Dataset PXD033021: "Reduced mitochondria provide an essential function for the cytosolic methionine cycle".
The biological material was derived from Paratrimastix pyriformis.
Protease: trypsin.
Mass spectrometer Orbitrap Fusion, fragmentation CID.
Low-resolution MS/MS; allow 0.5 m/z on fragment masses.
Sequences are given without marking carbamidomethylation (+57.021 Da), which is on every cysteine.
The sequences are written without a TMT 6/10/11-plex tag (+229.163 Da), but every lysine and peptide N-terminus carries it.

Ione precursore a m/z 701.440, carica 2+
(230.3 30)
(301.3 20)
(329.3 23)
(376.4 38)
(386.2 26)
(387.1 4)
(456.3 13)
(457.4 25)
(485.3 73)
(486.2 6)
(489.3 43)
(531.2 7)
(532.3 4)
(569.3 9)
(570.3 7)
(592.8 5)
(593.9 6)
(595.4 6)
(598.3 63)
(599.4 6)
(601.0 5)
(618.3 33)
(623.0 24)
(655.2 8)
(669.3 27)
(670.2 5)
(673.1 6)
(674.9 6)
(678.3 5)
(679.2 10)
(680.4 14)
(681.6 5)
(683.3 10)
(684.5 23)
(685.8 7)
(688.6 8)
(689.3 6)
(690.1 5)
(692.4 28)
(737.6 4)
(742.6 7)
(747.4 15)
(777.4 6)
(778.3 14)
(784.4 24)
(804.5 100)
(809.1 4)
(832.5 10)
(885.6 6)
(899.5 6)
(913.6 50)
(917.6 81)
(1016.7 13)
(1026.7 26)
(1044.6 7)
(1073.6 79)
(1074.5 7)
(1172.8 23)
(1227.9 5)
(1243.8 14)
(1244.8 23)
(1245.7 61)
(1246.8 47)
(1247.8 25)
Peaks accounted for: 301.3 a1 | 329.3 b1 | 376.4 y1 | 386.2 b2 | 387.1 b2 M+1 | 457.4 a3 | 485.3 b3 | 486.2 b3 M+1 | 489.3 y2 | 598.3 b4 | 599.4 b4 M+1 | 618.3 y3 | 692.4 precursor-18^2+ | 747.4 y4 | 784.4 b6 | 804.5 y5 | 885.6 a7 | 899.5 y6-18 | 913.6 b7 | 917.6 y6 | 1016.7 y7 | 1026.7 b8 | 1073.6 y8 | 1074.5 y8 M+1
Rank 1: VGVIGQ(deam)EIK [0.99]
Chemical formula: C58[13C]8H114N12[15N]2O18
Calculated mass: 1400.8645 Da
Explained intensity: 61%
Cleavages seen: 8 of 8
Precursor neutral mass: 1400.865 Da
Stretches of unproven order: none